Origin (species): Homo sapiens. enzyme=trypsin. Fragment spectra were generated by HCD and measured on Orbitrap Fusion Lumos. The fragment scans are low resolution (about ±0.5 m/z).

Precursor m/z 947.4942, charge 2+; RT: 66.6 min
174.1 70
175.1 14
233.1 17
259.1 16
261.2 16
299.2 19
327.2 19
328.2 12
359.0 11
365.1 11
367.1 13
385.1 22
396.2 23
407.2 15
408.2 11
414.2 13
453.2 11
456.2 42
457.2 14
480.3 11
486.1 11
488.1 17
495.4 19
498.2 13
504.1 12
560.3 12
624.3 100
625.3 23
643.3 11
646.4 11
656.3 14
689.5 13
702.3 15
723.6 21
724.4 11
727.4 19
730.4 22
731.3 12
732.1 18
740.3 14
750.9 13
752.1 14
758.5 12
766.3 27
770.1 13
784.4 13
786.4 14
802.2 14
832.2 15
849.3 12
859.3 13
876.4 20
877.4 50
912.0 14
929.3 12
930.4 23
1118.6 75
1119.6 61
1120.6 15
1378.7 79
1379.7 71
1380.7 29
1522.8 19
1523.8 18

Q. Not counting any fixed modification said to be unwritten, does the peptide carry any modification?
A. Negative.

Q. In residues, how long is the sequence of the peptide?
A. 21 amino acid residues.

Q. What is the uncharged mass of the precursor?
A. In daltons, 1892.974, from (m/z − 1.00728) × 2.

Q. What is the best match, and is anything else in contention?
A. GGGSLGSPYPGGALVPAPPSR
Match confidence: very strong
Other candidates: nothing close

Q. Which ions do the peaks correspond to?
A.
175.1	y1+
259.1	b4+
456.2	y4+
457.2	y4+ 13C
498.2	b7-H2O+
624.3	y6+
625.3	y6+ 13C
930.4	b11+
1118.6	y12+
1119.6	y12+ 13C
1378.7	y14+
1379.7	y14+ 13C
1522.8	y16+
1523.8	y16+ 13C

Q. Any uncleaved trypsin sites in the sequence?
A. No site was missed.

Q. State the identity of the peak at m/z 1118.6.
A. The signal at m/z 1118.6 is annotated y12+: the last 12 residues (PGGALVPAPPSR), charge 1+.